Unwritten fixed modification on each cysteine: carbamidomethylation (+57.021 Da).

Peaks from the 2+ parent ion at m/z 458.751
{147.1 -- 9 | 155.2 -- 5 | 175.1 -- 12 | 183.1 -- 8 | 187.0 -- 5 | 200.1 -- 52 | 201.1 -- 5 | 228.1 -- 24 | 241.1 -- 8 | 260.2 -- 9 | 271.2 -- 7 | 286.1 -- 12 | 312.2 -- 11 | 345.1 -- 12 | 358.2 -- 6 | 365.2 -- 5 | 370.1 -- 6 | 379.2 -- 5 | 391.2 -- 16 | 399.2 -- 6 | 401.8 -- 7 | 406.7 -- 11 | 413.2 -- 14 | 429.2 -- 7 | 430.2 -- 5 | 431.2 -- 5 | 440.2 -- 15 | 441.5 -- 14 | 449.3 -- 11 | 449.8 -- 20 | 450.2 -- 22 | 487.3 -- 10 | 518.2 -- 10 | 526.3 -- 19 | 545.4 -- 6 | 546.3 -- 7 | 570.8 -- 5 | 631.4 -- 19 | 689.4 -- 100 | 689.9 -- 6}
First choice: NIYLTHR (very strong)
Modified residues: none | Molecular formula: C41H65N13O11 | Calculated monoisotopic mass: 915.4926 Da | Cleavages seen: 6 of 6 | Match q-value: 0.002 | Protein match: MIR domain-containing protein (AB1Y20_000761, A0AB34K5R9)
Annotated peaks: {"y1": 175.1, "a2": 200.1, "b2": 228.1, "y2": 312.2, "y5^2+": 345.1, "b3": 391.2, "y6^2+": 401.8, "y3": 413.2, "precursor-H2O^2+": 449.8, "b4-NH3": 487.3, "y4": 526.3, "y5": 689.4}

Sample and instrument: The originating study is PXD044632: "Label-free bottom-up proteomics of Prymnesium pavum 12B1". Organism(s): Prymnesium parvum. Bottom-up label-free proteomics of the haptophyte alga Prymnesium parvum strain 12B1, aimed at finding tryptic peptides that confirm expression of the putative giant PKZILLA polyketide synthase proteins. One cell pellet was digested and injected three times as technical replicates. Experimental condition: strain: 12B1; material: lyophilized cell pellet; extract: tryptic peptides (urea/SDS lysate). enzyme=trypsin. The fragmentation method was CID, and the measurements were made on Orbitrap Fusion. Fragment masses are of low resolution, good to about 0.5 m/z.